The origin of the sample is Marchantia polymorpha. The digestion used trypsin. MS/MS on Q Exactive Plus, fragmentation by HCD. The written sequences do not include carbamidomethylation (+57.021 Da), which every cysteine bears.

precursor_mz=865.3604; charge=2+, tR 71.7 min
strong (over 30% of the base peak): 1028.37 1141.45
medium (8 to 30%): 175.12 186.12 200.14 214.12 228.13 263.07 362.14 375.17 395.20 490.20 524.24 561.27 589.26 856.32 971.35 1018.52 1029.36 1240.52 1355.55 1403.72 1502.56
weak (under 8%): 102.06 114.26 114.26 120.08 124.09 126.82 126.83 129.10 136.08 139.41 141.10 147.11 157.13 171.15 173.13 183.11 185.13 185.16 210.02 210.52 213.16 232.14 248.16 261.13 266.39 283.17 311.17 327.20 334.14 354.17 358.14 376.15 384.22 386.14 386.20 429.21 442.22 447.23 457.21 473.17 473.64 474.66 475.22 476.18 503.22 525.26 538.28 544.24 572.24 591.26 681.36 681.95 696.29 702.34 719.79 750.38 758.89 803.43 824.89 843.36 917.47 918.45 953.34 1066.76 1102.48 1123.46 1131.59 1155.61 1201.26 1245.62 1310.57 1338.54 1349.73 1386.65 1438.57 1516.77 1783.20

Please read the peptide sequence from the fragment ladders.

Precursor m/z 865.3604, charge 2+, neutral mass 1728.706 Da.

Reading the y ions from the C-terminus, with water plus a proton (19.018) as the start:
y2 232.14: +213.12 = tentatively G + R, or N + V, order unknown
y3 395.20: +163.06 = Y
y4 524.24: +129.04 = E
y6 696.29: +172.05 = tentatively D + G, order unknown
y7 856.32: +160.03 = C(+57.02)
y8 971.35: +115.03 = D
y9 1028.37: +57.02 = G
y10 1141.45: +113.08 = L/I
y11 1240.52: +99.07 = V
y12 1355.55: +115.03 = D
Spacing between the final y ion and MH+: 374.16 = a gap that this step does not resolve

b series, N-terminal residue first, counted from a proton (1.007):
b2 228.13: +227.12 = tentatively A + R, or L/I + N, or Q + V, order unknown
b3 375.17: +147.04 = M(+15.99)
b4 490.20: +115.03 = D
b5 589.26: +99.06 = V
b6 702.34: +113.08 = L/I

These steps get as far as (227.12 Da)M(+15.99)DVLGDC(172.05 Da)EY(213.12 Da), leaving the gaps open. I and L are not distinguished.

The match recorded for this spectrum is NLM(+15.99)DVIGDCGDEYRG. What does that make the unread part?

NL weighs 227.127, for the gap of 227.12.
GD weighs 172.048, for the gap of 172.05.
RG weighs 213.123, for the gap of 213.12.
The peptide's calculated mass is 1728.708 Da.

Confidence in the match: very strong
Explained peaks: {"102.06": "immonium E", "136.08": "immonium Y", "185.16": "internal VI-CO", "200.14": "a_2", "213.16": "internal VI", "228.13": "b_2", "232.14": "y_2", "261.13": "internal LM(+15.99)", "263.07": "internal M(+15.99)D", "311.17": "b_3-CH4SO", "358.14": "b_3-NH3", "362.14": "internal M(+15.99)DV", "375.17": "b_3", "376.15": "internal LM(+15.99)D", "395.20": "y_3", "473.17": "b_4-NH3", "475.22": "internal LM(+15.99)DV", "490.20": "b_4", "524.24": "y_4", "525.26": "b_5-CH4SO", "561.27": "a_5", "572.24": "b_5-NH3", "589.26": "b_5", "696.29": "y_6", "702.34": "b_6", "856.32": "y_7", "953.34": "y_8-H2O", "971.35": "y_8", "1028.37": "y_9", "1123.46": "y_10-H2O", "1141.45": "y_10", "1240.52": "y_11", "1338.54": "y_12-NH3", "1355.55": "y_12", "1502.56": "y_13"}